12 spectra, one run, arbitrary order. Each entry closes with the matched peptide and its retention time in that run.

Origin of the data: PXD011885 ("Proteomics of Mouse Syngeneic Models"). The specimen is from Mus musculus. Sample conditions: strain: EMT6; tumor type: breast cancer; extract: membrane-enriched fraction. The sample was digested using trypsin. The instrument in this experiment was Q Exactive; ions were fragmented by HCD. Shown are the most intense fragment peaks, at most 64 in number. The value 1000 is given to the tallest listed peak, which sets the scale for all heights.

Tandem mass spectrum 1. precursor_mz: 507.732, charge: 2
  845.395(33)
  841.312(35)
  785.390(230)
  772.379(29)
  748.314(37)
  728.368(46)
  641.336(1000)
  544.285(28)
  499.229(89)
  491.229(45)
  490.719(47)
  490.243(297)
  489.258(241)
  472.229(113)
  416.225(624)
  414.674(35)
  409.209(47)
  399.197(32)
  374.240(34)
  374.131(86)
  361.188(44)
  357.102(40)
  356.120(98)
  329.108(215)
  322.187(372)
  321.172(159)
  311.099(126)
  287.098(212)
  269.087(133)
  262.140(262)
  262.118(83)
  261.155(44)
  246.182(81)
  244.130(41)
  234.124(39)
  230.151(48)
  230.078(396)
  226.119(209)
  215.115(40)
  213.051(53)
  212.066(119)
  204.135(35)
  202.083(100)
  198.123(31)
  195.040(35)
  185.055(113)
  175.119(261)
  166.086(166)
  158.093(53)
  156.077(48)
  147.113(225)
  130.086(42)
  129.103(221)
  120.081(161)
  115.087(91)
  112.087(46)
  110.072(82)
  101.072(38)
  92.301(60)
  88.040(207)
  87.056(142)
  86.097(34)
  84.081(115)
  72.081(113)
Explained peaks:
| m/z | ion |
|---|---|
| 87.06 | N immonium |
| 88.04 | a1 |
| 101.07 | Q immonium |
| 112.09 | R-NH3 immonium |
| 158.09 | y1-NH3 |
| 175.12 | y1 |
| 198.12 | PQ-CO internal |
| 202.08 | a2 |
| 212.07 | b2-H2O |
| 213.05 | b2-NH3 |
| 226.12 | PQ internal |
| 230.08 | b2 |
| 269.09 | b3-H2O |
| 287.10 | b3 |
| 321.17 | y6++ |
| 356.12 | b4-H2O |
| 357.10 | b4-NH3 |
| 374.13 | b4 |
| 399.20 | y4-NH3 |
| 416.23 | y4 |
| 544.29 | y5 |
| 641.34 | y6 |
| 728.37 | y7 |
| 785.39 | y8 |
First choice: DNGSPQPGSR - very likely
RT (min): 21.7

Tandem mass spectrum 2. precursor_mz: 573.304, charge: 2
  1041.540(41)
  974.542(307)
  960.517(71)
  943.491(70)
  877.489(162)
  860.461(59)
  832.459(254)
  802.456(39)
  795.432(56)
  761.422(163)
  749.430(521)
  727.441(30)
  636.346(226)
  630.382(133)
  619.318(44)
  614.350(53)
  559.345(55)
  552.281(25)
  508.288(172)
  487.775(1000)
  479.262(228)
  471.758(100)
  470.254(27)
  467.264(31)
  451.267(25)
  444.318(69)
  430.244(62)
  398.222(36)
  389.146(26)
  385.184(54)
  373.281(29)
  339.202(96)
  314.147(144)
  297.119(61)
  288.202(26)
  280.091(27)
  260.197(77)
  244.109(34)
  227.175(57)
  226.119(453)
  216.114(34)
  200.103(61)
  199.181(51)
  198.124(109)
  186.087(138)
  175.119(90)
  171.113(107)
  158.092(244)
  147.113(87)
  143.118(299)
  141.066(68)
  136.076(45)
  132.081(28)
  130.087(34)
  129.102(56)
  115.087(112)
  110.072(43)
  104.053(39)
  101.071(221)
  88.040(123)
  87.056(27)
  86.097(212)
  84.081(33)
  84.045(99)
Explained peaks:
| m/z | ion |
|---|---|
| 84.05 | Q-NH3 immonium |
| 84.08 | K-NH3 immonium |
| 86.10 | L/I immonium |
| 87.06 | a1 |
| 88.04 | D immonium |
| 101.07 | Q immonium |
| 104.05 | M immonium |
| 129.10 | y1-H2O |
| 130.09 | y1-NH3 |
| 147.11 | y1 |
| 158.09 | a2 |
| 186.09 | b2 |
| 260.20 | y2 |
| 297.12 | b3-NH3 |
| 314.15 | b3 |
| 373.28 | y3 |
| 385.18 | b4 |
| 389.15 | AMAD internal |
| 444.32 | y4 |
| 471.76 | y9-H2O++ |
| 559.35 | y5 |
| 630.38 | y6 |
| 761.42 | y7 |
| 832.46 | y8 |
| 943.49 | y9-NH3 |
| 960.52 | y9 |
First choice: NAQAMADALLK - near certain
Another precursor seems to contribute: AVPQLQGYLR (2+), giving b2 171.11, y1 175.12, y2 288.20, y3 451.27, y4 508.29, y5 636.35, y6 749.43, y7 877.49, y8 974.54
RT (min): 80.5

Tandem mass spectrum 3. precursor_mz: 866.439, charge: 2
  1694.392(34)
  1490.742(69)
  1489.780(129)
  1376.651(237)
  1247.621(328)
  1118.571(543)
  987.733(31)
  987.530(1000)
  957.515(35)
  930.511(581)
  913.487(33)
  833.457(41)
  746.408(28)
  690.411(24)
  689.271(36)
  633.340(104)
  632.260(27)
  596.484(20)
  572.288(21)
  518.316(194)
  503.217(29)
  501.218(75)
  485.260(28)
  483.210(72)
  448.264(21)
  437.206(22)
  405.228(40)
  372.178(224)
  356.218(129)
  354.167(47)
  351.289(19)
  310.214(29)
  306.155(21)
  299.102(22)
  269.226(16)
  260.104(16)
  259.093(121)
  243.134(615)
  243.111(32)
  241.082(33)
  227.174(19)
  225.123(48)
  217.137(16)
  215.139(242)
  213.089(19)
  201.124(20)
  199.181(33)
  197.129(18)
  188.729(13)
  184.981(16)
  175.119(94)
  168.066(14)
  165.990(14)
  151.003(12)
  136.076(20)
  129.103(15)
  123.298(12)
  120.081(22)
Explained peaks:
| m/z | ion |
|---|---|
| 175.12 | y1 |
| 201.12 | SL internal |
| 215.14 | a2 |
| 225.12 | b2-H2O |
| 241.08 | EE-H2O internal |
| 243.13 | b2 |
| 259.09 | EE internal |
| 354.17 | ELE-H2O internal |
| 356.22 | b3 |
| 372.18 | ELE internal |
| 405.23 | y3 |
| 485.26 | b4 |
| 501.22 | ELEE internal |
| 503.22 | LEEM internal |
| 518.32 | y4 |
| 633.34 | y5 |
| 833.46 | y7 |
| 913.49 | y8-NH3 |
| 930.51 | y8 |
| 987.53 | y9 |
| 1118.57 | y10 |
| 1247.62 | y11 |
| 1376.65 | y12 |
First choice: IELEEMGPSLDLVMR - near certain
RT (min): 121.5

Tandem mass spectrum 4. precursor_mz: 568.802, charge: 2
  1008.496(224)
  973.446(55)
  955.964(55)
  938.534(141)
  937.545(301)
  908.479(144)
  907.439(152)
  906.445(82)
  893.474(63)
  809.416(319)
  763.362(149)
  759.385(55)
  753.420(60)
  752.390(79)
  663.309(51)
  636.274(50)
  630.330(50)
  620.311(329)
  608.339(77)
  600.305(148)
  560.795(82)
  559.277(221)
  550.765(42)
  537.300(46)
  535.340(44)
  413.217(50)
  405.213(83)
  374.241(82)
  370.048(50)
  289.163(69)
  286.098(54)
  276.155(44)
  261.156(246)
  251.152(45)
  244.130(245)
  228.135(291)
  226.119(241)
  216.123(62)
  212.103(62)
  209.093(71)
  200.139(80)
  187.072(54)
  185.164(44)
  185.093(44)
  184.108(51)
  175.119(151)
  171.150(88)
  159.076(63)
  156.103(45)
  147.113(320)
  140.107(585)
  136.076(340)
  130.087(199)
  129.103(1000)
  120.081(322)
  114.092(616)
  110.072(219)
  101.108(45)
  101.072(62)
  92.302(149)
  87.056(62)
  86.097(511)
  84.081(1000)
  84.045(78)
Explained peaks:
| m/z | ion |
|---|---|
| 84.08 | K-NH3 immonium |
| 86.10 | L/I immonium |
| 87.06 | N immonium |
| 101.11 | a1 |
| 129.10 | y1-H2O |
| 130.09 | y1-NH3 |
| 136.08 | Y immonium |
| 147.11 | y1 |
| 226.12 | b2-H2O |
| 244.13 | b2 |
| 261.16 | y2 |
| 374.24 | y3 |
| 537.30 | y4 |
| 600.31 | b6 |
| 608.34 | y5 |
| 763.36 | b7 |
| 893.47 | y8 |
| 1008.50 | y9 |
First choice: KDVDAAYLNK - near certain
RT (min): 38.6

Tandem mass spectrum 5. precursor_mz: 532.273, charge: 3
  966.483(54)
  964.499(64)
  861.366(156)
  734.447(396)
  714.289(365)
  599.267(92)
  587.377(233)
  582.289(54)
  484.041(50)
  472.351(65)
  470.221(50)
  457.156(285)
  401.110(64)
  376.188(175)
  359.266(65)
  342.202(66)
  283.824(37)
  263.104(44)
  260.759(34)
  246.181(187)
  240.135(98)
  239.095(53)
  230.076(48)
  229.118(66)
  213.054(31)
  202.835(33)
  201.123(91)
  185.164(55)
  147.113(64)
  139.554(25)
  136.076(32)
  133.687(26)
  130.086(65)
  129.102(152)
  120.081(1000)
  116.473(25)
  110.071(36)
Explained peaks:
| m/z | ion |
|---|---|
| 120.08 | F immonium |
| 129.10 | y1-H2O |
| 130.09 | y1-NH3 |
| 147.11 | y1 |
| 201.12 | DI-CO internal |
| 229.12 | DI internal |
| 240.14 | b2-H2O |
| 246.18 | y2 |
| 263.10 | DF internal |
| 342.20 | DIL internal |
| 359.27 | y3 |
| 376.19 | FDI internal |
| 457.16 | PDED internal |
| 470.22 | b4 |
| 472.35 | y4 |
| 587.38 | y5 |
| 599.27 | b5 |
| 714.29 | b6 |
| 734.45 | y6 |
| 861.37 | b7 |
First choice: KEPDEDFFDILVK - near certain
RT (min): 111.1

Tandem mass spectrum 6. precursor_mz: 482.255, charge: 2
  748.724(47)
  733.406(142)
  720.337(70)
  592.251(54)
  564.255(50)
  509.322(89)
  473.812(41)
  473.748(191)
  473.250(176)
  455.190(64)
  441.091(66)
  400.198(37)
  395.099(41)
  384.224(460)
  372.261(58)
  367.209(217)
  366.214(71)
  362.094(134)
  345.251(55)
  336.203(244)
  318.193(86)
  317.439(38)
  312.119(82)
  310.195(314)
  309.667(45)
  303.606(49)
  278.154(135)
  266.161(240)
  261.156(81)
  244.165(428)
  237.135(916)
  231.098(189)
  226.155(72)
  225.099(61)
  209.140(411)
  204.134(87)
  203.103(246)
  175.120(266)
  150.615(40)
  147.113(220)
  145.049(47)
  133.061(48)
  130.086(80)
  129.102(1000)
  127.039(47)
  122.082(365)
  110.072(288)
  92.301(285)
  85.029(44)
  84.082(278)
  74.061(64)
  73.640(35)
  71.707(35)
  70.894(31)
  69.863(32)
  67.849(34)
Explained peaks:
| m/z | ion |
|---|---|
| 74.06 | a1 |
| 84.08 | K-NH3 immonium |
| 110.07 | H immonium |
| 129.10 | y1-H2O |
| 130.09 | y1-NH3 |
| 147.11 | y1 |
| 203.10 | a2 |
| 226.16 | y2-H2O |
| 231.10 | b2 |
| 244.17 | y2 |
| 367.21 | y6++ |
| 372.26 | y3 |
| 400.20 | b7-H2O++ |
| 455.19 | b4 |
| 473.25 | precursor-H2O++ |
| 473.75 | precursor-H2O++ isotope |
| 509.32 | y4 |
| 564.26 | a5 |
| 592.25 | b5 |
| 720.34 | b6 |
| 733.41 | y6 |
First choice: TESHHKPK - near certain
RT (min): 16.4

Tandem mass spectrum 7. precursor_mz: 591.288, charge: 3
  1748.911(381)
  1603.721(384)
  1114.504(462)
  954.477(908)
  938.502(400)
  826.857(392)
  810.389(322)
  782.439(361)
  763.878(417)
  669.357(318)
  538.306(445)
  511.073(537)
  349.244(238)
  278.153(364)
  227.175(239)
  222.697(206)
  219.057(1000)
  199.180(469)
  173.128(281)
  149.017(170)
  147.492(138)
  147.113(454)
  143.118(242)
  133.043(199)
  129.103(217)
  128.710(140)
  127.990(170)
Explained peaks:
| m/z | ion |
|---|---|
| 129.10 | y1-H2O |
| 133.04 | C(cam) immonium |
| 147.11 | y1 |
| 199.18 | a2 |
| 227.18 | b2 |
| 278.15 | y2 |
| 538.31 | y4 |
| 782.44 | y6 |
| 954.48 | y8 |
| 1114.50 | y9 |
First choice: IIGATDSC[+57.0215]GDLMFLMK - near certain
RT (min): 117.0

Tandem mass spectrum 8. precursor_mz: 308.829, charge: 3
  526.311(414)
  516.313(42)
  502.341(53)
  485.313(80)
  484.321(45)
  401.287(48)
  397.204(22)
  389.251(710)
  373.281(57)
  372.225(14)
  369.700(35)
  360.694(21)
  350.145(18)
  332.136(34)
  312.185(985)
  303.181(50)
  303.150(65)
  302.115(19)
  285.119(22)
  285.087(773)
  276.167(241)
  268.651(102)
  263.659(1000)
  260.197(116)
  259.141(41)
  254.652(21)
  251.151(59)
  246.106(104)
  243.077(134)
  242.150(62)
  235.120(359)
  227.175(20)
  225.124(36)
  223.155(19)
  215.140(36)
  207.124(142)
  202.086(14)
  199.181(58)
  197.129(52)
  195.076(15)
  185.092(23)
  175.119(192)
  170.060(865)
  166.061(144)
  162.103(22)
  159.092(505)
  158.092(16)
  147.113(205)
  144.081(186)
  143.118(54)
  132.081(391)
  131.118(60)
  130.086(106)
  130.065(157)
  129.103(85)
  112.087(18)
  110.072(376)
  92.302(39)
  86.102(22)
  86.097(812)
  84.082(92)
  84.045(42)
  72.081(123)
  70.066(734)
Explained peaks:
| m/z | ion |
|---|---|
| 70.07 | P immonium |
| 86.10 | L/I immonium |
| 110.07 | H immonium |
| 112.09 | R-NH3 immonium |
| 158.09 | y1-NH3 |
| 159.09 | W immonium |
| 175.12 | y1 |
| 197.13 | LT-H2O internal |
| 207.12 | PH-CO internal |
| 215.14 | LT internal |
| 223.16 | HL-CO internal |
| 235.12 | PH internal |
| 251.15 | HL internal |
| 254.65 | y4-H2O++ |
| 259.14 | y2-NH3 |
| 263.66 | y4++ |
| 276.17 | y2 |
| 302.12 | b2 |
| 303.15 | precursor-NH3+++ |
| 303.18 | y5-H2O++ |
| 312.19 | y5++ |
| 350.15 | DPH internal |
| 360.69 | y6-H2O++ |
| 369.70 | y6++ |
| 372.23 | y3-NH3 |
| 389.25 | y3 |
| 526.31 | y4 |
First choice: WDPHLTR - near certain
RT (min): 47.7

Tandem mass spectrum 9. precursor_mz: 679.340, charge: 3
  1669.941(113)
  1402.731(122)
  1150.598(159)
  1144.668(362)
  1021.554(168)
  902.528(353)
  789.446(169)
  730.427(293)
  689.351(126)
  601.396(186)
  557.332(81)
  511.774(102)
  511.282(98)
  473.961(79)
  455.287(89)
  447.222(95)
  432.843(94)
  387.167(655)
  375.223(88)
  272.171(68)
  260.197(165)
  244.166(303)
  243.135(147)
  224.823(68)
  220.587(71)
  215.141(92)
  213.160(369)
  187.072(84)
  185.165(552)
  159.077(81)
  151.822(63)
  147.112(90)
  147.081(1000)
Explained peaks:
| m/z | ion |
|---|---|
| 147.11 | y1 |
| 159.08 | a2 |
| 187.07 | b2 |
| 260.20 | y2 |
| 375.22 | y3 |
| 455.29 | LLDI internal |
| 511.28 | y8++ |
| 601.40 | y5 |
| 730.43 | y6 |
| 1021.55 | y8 |
| 1150.60 | y9 |
First choice: DAMQQQLAEYQELLDIK - near certain
RT (min): 133.5

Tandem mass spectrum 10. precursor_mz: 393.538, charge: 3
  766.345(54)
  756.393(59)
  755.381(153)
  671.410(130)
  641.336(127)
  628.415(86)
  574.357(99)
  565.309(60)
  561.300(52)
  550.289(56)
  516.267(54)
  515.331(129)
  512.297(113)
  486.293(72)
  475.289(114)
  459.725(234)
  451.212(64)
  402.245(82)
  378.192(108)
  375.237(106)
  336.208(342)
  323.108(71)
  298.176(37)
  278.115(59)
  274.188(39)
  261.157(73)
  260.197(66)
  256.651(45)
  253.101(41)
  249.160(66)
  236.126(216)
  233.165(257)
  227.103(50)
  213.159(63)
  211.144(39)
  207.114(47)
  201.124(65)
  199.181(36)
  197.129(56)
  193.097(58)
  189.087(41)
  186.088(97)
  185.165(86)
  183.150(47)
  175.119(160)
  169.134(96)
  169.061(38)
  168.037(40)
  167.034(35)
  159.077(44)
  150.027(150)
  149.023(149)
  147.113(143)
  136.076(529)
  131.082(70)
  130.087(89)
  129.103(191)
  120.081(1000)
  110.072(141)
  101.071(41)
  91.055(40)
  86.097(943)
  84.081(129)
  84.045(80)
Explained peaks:
| m/z | ion |
|---|---|
| 84.05 | E-H2O immonium |
| 86.10 | L/I immonium |
| 110.07 | H immonium |
| 120.08 | F immonium |
| 136.08 | Y immonium |
| 175.12 | y1 |
| 201.12 | TV internal |
| 233.17 | a2 |
| 256.65 | y4++ |
| 261.16 | b2 |
| 274.19 | y2 |
| 278.12 | YN internal |
| 375.24 | y3 |
| 378.19 | y6++ |
| 451.21 | y7-NH3++ |
| 459.73 | y7++ |
| 512.30 | y4 |
| 516.27 | y8++ |
| 641.34 | y5 |
| 755.38 | y6 |
First choice: FLYNEHTVR - near certain
RT (min): 47.9

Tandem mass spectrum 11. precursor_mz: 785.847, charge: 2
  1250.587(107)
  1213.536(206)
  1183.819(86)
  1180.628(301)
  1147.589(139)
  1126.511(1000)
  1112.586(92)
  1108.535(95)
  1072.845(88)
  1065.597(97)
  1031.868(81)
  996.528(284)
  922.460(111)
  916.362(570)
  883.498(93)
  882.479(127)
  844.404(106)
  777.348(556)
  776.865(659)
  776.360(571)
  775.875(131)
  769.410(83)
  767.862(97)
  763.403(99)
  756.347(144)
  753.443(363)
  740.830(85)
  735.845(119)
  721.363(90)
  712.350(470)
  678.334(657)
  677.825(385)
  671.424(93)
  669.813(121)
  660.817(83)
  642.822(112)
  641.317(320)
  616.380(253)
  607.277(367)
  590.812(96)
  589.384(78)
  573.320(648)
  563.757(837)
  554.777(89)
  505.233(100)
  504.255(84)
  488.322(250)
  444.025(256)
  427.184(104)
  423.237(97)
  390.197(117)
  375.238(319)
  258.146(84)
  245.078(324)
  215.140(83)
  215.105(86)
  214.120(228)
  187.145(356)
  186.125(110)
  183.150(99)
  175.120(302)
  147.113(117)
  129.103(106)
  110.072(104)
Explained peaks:
| m/z | ion |
|---|---|
| 110.07 | H immonium |
| 175.12 | y1 |
| 245.08 | b2 |
| 427.18 | b4-H2O |
| 504.26 | y4 |
| 563.76 | y9++ |
| 607.28 | y10++ |
| 641.32 | y5 |
| 756.35 | y6 |
| 777.35 | precursor-NH3++ |
| 916.36 | y7 |
| 1126.51 | y9 |
| 1213.54 | y10 |
First choice: EDLSPIC[+57.0215]DHSQNR - very likely
Another precursor seems to contribute: VDNDENEHQLSLR (2+), giving b2 215.11, y3 375.24, y4 488.32, y5 616.38, y6 753.44, y7 882.48, y8 996.53
RT (min): 46.9

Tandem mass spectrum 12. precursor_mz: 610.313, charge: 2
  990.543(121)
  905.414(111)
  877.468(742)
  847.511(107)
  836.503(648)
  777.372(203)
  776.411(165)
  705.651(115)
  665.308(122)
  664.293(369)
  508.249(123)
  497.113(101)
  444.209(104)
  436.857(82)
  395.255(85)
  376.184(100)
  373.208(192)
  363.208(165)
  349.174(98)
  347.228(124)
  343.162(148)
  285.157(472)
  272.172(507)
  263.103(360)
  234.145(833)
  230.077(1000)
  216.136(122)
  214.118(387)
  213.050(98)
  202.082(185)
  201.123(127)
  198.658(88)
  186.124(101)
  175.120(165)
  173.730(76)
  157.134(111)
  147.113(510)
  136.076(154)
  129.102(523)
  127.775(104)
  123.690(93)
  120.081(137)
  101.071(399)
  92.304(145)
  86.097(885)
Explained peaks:
| m/z | ion |
|---|---|
| 86.10 | L/I immonium |
| 129.10 | y1-H2O |
| 147.11 | y1 |
| 202.08 | a2 |
| 213.05 | b2-NH3 |
| 216.14 | y2-H2O |
| 230.08 | b2 |
| 234.15 | y2 |
| 343.16 | b3 |
| 349.17 | y3 |
| 444.21 | b4 |
| 776.41 | y7 |
| 877.47 | y8 |
| 990.54 | y9 |
First choice: NDITGELKDSK - near certain
RT (min): 43.5